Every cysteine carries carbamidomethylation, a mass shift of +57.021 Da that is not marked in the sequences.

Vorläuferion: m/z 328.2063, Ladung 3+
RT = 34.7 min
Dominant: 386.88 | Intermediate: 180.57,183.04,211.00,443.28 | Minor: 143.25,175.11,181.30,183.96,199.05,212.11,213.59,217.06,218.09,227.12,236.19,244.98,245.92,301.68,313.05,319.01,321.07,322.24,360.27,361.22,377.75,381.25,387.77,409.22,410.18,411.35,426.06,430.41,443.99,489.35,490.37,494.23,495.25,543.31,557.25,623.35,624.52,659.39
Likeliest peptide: PLLGLEGKR (99%)
PTMs: none; Molecular formula: C44H79N13O12; Precursor error: -0.0 ppm; Bonds covered: 7 of 8; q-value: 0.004; Protein match: ARF GTPase-activating protein GIT1 (Git1, Q68FF6); Location: 615-623; Protein's organism: Mus musculus; Measured neutral mass: 981.597 Da; Residues the ladder does not order: G7-K8
Peak identities: 175.11 -> y1, 180.57 -> y3²⁺, 211.00 -> b2, 236.19 -> y4-H2O²⁺, 301.68 -> y5²⁺, 360.27 -> y3, 361.22 -> y3 M+1, 386.88 -> y7²⁺, 443.28 -> y8²⁺, 489.35 -> y4, 490.37 -> y4 M+1, 494.23 -> b5, 495.25 -> b5 M+1, 623.35 -> b6, 624.52 -> b6 M+1, 659.39 -> y6

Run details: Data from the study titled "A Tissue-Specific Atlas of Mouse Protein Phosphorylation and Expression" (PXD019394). Sample: Mus musculus. Experimental condition: run type: fraction series; material: testis; extract: phosphopeptides, SCX-IMAC enrichment; fraction: 8. The peptides come from proteins digested with trypsin. For these measurements the instrument was LTQ Orbitrap and fragmentation was done by CID. Fragment masses are of low resolution, good to about 0.5 m/z.